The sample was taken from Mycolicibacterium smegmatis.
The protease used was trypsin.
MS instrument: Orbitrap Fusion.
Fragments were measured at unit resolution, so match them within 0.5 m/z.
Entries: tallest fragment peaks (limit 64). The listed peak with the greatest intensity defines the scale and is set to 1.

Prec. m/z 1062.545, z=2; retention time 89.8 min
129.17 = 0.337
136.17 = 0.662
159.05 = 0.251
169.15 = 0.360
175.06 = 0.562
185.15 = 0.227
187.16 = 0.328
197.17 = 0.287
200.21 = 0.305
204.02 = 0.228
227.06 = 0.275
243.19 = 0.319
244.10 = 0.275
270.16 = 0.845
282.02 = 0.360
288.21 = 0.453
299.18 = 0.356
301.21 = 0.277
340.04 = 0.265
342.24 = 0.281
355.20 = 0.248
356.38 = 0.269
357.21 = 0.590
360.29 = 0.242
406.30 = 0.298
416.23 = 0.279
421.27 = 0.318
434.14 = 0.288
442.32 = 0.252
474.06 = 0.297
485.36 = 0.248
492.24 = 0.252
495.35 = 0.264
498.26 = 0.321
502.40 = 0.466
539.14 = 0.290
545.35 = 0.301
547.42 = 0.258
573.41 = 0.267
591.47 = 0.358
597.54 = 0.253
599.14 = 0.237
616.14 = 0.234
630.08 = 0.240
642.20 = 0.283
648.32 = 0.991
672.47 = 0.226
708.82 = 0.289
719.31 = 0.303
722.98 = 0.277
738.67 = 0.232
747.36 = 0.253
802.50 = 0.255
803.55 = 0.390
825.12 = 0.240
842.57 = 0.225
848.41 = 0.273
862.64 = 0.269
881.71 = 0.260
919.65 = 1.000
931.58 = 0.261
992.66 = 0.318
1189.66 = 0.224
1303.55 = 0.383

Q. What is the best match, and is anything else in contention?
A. SSLVSYALNGNVATVTLDDGK, almost certain, 99%

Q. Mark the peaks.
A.
y2	204.02
y4	434.14
y5	547.42
y6	648.32
y7	747.36
y8	848.41
y9	919.65
y12	1189.66
y13	1303.55
y14^2	708.82
b2	175.06
b3	288.21
b5	474.06
b10	992.66
y1-H2O	129.17
y3-H2O	301.21
y4-H2O	416.23
b3-H2O	270.16
b8-H2O	803.55
imm. Y	136.17

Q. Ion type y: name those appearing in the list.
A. y2, y4, y5, y6, y7, y8, y9, y12, y13 and y14.

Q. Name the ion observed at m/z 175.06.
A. Assignment for m/z 175.06: b2, i.e. the first 2 residues (SS), charge 1+.